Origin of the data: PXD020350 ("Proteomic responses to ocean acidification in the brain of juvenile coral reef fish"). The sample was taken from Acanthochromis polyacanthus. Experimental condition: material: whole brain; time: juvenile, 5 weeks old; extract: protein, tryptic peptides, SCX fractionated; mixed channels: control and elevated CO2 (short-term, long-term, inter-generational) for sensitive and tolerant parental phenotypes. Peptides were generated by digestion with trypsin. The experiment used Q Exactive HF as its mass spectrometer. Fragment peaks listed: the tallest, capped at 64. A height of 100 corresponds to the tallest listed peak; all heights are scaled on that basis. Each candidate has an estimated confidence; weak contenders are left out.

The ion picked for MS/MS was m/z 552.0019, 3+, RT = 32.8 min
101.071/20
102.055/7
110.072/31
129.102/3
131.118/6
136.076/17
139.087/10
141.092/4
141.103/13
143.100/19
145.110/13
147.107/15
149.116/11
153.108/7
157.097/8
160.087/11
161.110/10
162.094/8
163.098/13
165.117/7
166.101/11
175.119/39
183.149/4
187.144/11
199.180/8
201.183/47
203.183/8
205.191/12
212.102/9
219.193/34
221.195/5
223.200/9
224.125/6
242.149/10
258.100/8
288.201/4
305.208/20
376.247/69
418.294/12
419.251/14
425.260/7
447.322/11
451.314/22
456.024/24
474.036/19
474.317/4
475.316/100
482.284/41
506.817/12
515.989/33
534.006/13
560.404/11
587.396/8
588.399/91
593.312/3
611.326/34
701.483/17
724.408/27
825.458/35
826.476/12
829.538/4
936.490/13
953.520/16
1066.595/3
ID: (itraq8)-AVLLQTLEGHLR
Assignment confidence: 99%
Modified residues: an iTRAQ 8-plex tag on the N-terminus
Elemental formula: C67[13C]7H128N21[15N]O20
Bond coverage: 11 of 11
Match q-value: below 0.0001
Protein: Flotillin (A0A3Q1G5G1)
Position in protein: 24-35
Protein's organism: Acanthochromis polyacanthus
Observed mass: 1652.984 Da
Labelled peaks: 101.07 imm. Q; 102.06 imm. E; 110.07 imm. H; 175.12 y1; 242.15 int LQ; 288.20 y2; 305.21 tag ion; 376.25 b1; 425.26 y3; 447.32 a2; 475.32 b2; 482.28 y4; 560.40 a3; 588.40 b3; 593.31 y5-H2O; 611.33 y5; 701.48 b4; 724.41 y6; 825.46 y7; 829.54 b5; 936.49 y8-NH3; 953.52 y8; 1066.60 y9